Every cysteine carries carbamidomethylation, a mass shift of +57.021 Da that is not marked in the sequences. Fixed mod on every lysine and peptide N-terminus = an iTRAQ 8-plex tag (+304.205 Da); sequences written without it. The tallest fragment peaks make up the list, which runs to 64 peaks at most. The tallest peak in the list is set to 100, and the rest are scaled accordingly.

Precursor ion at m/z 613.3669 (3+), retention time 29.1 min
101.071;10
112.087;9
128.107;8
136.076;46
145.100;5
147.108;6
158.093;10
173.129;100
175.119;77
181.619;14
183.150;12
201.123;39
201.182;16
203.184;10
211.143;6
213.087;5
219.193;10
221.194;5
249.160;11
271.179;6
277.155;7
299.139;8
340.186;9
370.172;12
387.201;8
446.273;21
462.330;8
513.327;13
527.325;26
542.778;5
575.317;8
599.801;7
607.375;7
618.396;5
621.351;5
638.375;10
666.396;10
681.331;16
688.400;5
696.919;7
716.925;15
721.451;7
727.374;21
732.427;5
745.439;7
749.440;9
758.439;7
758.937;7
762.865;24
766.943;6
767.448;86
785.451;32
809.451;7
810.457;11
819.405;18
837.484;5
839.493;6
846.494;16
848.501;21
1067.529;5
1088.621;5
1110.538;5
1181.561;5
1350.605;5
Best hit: no reliable match
Measured neutral mass: 1837.079 Da

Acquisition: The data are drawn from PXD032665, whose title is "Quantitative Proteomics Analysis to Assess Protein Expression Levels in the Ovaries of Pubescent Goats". The analysed material came from Capra hircus. The sample: strain: Anhui white goat; material: ovary; itraq mix: prepubertal and pubertal ovaries. Proteolysis was carried out with trypsin. Which instrument? Q Exactive HF.